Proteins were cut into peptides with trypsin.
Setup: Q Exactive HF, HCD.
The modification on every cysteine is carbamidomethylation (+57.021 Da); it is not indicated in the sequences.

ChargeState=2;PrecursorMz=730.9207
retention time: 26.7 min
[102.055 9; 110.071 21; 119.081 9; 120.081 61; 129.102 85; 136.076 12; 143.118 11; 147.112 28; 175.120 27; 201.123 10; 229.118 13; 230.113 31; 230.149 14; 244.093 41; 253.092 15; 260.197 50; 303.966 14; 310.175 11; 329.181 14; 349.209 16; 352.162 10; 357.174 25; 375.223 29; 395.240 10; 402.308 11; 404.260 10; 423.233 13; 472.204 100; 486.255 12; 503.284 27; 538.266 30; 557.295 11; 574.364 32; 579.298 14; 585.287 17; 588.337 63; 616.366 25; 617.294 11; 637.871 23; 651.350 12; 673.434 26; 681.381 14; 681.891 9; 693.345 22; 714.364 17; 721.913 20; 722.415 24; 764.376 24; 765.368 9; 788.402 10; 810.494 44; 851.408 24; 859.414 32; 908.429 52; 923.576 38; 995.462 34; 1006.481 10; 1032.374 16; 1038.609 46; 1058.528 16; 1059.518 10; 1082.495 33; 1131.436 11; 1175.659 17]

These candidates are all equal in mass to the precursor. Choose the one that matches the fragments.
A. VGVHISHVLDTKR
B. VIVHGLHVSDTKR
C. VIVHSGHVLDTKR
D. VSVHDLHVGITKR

Answer: D (VSVHDLHVGITKR).

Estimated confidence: high
Peak labels:
175.120 → y1
404.260 → y3
574.364 → y5
673.434 → y6
810.494 → y7
923.576 → y8
1038.609 → y9
1175.659 → y10
588.337 → y10++
637.871 → y11++
681.381 → y12++
423.233 → b4
538.266 → b5
651.350 → b6
788.402 → b7
395.240 → a4
721.913 → precursor-H2O++
722.415 → precursor-NH3++
352.162 → int(VHD)
110.071 → immonium H
Further peaks fit a co-eluting peptide: TKSENGLEFTSSGSANTETTK [z=3] - y1 147.112, b2 230.149, y3 349.209, y5 579.298, y7 764.376, y8 851.408, b8 859.414, y9 908.429, y10 995.462, b9 1006.481, y11 1082.495